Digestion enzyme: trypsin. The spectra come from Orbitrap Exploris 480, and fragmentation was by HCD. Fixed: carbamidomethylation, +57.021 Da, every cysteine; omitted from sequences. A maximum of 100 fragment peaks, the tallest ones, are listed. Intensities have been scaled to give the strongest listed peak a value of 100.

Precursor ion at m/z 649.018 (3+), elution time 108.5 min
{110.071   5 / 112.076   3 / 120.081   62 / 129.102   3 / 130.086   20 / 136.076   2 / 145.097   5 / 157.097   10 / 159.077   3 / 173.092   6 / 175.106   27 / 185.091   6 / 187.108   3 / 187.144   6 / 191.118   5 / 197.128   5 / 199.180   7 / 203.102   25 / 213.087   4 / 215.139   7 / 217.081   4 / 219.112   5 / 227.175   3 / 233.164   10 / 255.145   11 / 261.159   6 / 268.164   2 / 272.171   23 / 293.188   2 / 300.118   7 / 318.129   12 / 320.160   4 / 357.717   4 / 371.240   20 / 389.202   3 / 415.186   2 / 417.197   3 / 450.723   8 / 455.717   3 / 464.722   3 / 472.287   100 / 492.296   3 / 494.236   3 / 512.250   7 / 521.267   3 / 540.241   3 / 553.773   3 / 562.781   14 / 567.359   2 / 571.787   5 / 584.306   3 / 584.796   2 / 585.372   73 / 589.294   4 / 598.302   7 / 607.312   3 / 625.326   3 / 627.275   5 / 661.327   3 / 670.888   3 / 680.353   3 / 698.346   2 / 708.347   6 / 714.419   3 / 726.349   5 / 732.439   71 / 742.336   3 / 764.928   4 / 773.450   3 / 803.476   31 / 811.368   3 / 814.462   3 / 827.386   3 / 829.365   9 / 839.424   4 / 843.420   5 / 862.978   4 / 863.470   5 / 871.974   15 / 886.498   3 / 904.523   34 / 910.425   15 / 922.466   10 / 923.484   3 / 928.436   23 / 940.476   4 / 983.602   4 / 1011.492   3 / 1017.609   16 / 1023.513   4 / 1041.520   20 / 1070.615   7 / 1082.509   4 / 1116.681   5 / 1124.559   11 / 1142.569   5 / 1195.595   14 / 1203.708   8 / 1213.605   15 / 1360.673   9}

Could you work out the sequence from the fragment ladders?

Precursor (3+) at m/z 649.018: neutral mass 1944.032 Da.

Start at 19.018 (water plus a proton) and follow the y series from the C-terminus:
y2 272.171: +253.153 = possibly P + R (order not shown)
y3 371.240: +99.069 = V
y4 472.287: +101.047 = T
y5 585.372: +113.085 = L/I
y6 732.439: +147.067 = F
y7 803.476: +71.037 = A
y8 904.523: +101.047 = T
y9 1017.609: +113.086 = L/I
y10 1116.681: +99.072 = V
y11 1203.708: +87.027 = S
Between the last y ion and the whole peptide (MH+): 741.33 = a gap, not read here

The b series is read from the N-terminus and starts from a proton (1.007):
b2 203.102: +202.095 = possibly A + M, or T + T (order not shown)
b3 318.129: +115.027 = D
b4 417.197: +99.068 = V
b? 742.336: +325.139 = a gap, not read here
b? 829.365: +87.029 = S
b? 928.436: +99.071 = V
b? 1041.520: +113.084 = L/I
b? 1142.569: +101.049 = T
b? 1213.605: +71.036 = A
b? 1360.673: +147.068 = F

Together the steps give <gap 202.095>DV<gap 325.139>SVLTAFLTV<gap 253.153>, with each open stretch written as its mass. L = Leu or Ile.

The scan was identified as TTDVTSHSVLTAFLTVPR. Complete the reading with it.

- TT: calculated 202.095, observed 202.095
- TSH: calculated 325.139, observed 325.139
- PR: calculated 253.154, observed 253.153
Total: 1944.032 Da calculated, 1944.032 Da from the precursor.

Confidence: high
What each peak is:
y2: 272.171
y3: 371.240
y4: 472.287
y5: 585.372
y5^2: 293.188
y6: 732.439
y7: 803.476
y8: 904.523
y9: 1017.609
y10: 1116.681
y11: 1203.708
y12^2: 670.888
y14^2: 764.928
y15^2: 814.462
y16^2: 871.974
b2: 203.102
b3: 318.129
b4: 417.197
b7: 742.336
b8: 829.365
b8^2: 415.186
b9: 928.436
b9^2: 464.722
b10: 1041.520
b10^2: 521.267
b11: 1142.569
b11^2: 571.787
b12: 1213.605
b12^2: 607.312
b13: 1360.673
y2-NH3: 255.145
y5-H2O: 567.359
y6-H2O^2: 357.717
b2-H2O: 185.091
b3-H2O: 300.118
b9-H2O: 910.425
b9-H2O^2: 455.717
b10-H2O: 1023.513
b11-H2O: 1124.559
b11-H2O^2: 562.781
b12-H2O: 1195.595
b12-H2O^2: 598.302
a2: 175.106
a4: 389.202
int TA-CO: 145.097
int TA: 173.092
int SV: 187.108
int LT-CO: 187.144
int AF-CO: 191.118
int VP: 197.128
int LT: 215.139
int TD: 217.081
int AF: 219.112
int FL-CO: 233.164
int FL: 261.159
int TAF: 320.160
Imm-H: 110.071
Imm-F: 120.081